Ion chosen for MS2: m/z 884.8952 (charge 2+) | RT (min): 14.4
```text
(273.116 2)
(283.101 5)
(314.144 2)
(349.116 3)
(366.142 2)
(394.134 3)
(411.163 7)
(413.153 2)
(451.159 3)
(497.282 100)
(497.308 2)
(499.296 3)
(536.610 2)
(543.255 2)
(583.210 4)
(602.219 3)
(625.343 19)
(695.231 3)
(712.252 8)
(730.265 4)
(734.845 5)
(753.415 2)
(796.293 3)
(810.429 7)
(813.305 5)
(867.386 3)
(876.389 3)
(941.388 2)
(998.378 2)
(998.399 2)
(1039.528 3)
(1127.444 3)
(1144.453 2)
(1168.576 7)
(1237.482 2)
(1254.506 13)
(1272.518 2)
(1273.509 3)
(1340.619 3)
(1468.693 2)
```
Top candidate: [Carbamidomethyl]-ENQGDETQGQQPPQR, 50%; alternatively E[Carbamidomethyl]NQGDETQGQQPPQR, 15%
Too few site-determining ions to place the modification firmly.
Neutral mass: 1767.776 Da
Peak identities, assuming the first: {"a2": 273.116, "b2-18": 283.101, "b3-18": 411.163, "y4": 497.282, "b5-18": 583.210, "y5": 625.343, "b6-18": 712.252, "b6": 730.265, "y13^2": 734.845, "y6": 753.415, "y7": 810.429, "b7-18": 813.305, "precursor-17^2": 876.389, "b9-18": 998.378, "y9": 1039.528, "b10-17": 1127.444, "b10": 1144.453, "y10": 1168.576, "b11-18": 1254.506, "b11": 1272.518, "y12": 1340.619, "y13": 1468.693}

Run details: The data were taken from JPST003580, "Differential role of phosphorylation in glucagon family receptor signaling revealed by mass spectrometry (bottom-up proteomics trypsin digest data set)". The sample is from Homo sapiens. Sample conditions: strain: FreeStyle 293-F; material: cells; treatment: biotinylated GCGR agonist; dose: 1 µM; time: 10 min. Protease for the digest: trypsin.